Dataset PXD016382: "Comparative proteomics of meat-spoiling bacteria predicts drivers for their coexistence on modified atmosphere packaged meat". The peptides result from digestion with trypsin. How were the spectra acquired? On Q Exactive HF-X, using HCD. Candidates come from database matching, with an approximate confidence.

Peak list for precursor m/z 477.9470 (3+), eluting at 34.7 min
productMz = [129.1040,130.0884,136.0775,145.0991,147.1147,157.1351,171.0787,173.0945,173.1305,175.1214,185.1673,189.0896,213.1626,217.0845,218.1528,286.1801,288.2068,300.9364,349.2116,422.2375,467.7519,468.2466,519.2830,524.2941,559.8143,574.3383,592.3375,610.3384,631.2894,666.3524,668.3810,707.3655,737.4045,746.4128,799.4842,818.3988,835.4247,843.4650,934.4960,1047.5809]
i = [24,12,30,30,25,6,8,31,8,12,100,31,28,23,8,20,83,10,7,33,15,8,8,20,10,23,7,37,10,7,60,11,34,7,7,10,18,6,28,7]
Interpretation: LVTAIVQDKDTTK (confidence 0.99)
Modified residues: none | Formula: C62H110N16O22 | Calculated mass: 1430.7981 Da | Mass error: +14.7 ppm | Cleavages seen: 9 of 12 | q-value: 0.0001 | Precursor neutral mass: 1430.819 Da | Order not shown by the fragments: L1-V2, K9-D10
Peak labels: {"y1-H2O": 129.1040, "y1-NH3": 130.0884, "y1": 147.1147, "a2": 185.1673, "b2": 213.1626, "internal TAI": 286.1801, "y3": 349.2116, "y8^2": 467.7519, "y9^2": 524.2941, "y10^2": 559.8143, "y5": 592.3375, "y11^2": 610.3384, "y6": 707.3655, "y7-NH3": 818.3988, "y7": 835.4247, "y8": 934.4960, "y9": 1047.5809}